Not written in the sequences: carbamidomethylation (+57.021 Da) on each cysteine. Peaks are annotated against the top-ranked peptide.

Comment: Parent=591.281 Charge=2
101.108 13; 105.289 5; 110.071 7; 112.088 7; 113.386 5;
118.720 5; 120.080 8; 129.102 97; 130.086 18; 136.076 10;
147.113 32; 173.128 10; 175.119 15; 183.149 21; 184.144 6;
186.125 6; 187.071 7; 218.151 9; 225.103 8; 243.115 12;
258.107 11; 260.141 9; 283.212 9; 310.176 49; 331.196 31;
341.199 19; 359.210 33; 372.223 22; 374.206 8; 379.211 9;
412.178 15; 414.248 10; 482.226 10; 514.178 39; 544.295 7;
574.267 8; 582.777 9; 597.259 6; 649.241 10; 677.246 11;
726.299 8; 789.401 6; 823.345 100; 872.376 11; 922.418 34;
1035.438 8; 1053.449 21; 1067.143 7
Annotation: 101.108 (a1+), 129.102 (y1-H2O+), 130.086 (y1-NH3+), 136.076 (imm(Y)), 147.113 (y1+), 243.115 (b2-NH3+), 260.141 (b2+), 310.176 (y2+), 341.199 (b3-H2O+), 359.210 (b3+), 412.178 (y7++), 482.226 (y4+), 514.178 (internal PEDGD), 582.777 (precursor-NH3++), 597.259 (y5+), 677.246 (internal PEDGDY), 726.299 (y6+), 823.345 (y7+), 872.376 (b8+), 922.418 (y8+), 1035.438 (b9+), 1053.449 (y9+)
First choice: KMVPEDGDYK
Reliability: confident
Other candidates: none
PTMs: none | Molecular formula: C51H80N12O18S | Calculated monoisotopic mass: 1180.5434 Da | Cleavages seen: 8 of 9 | Neutral mass: 1180.547 Da | Order not shown by the fragments: G7-D8

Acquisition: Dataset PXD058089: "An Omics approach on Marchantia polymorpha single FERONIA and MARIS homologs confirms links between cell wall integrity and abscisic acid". In terms of species, the sample is from Marchantia polymorpha. Conditions of this sample: run type: fraction series; material: thallus with rhizoids; pooled conditions: Tak-1, Tak-2, Mpfer-1, Mpmri-1; extract: strong cation exchange fractionation; fraction: SCX fraction 7. Digestion: trypsin. Which instrument and fragmentation? Q Exactive Plus and HCD.